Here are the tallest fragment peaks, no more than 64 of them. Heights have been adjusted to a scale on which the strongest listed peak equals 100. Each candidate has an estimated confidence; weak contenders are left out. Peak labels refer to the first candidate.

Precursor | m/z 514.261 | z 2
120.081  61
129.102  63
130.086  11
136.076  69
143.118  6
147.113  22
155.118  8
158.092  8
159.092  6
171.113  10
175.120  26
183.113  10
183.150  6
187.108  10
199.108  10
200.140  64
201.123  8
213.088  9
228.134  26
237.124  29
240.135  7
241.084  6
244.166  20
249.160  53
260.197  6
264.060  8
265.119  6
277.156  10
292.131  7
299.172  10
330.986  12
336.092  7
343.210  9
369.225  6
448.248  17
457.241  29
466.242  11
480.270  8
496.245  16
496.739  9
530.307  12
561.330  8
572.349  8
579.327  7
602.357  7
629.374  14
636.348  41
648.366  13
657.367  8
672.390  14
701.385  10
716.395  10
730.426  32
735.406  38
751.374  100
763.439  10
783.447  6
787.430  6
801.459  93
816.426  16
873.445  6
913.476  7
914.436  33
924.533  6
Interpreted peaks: 136.076 = imm(Y) | 158.092 = y1-NH3 | 175.120 = y1 | 249.160 = a2 | 277.156 = b2 | 299.172 = GIQ internal | 466.242 = y3 | 579.327 = y4 | 636.348 = y5 | 751.374 = y6 | 914.436 = y7
Interpretation: LYDGIQYR
Match confidence: secure
Formula: C47H70N12O14
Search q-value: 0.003

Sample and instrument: Digestion of the proteins employed trypsin. Mass spectrometer: LTQ Orbitrap Elite. Fragmentation method: HCD.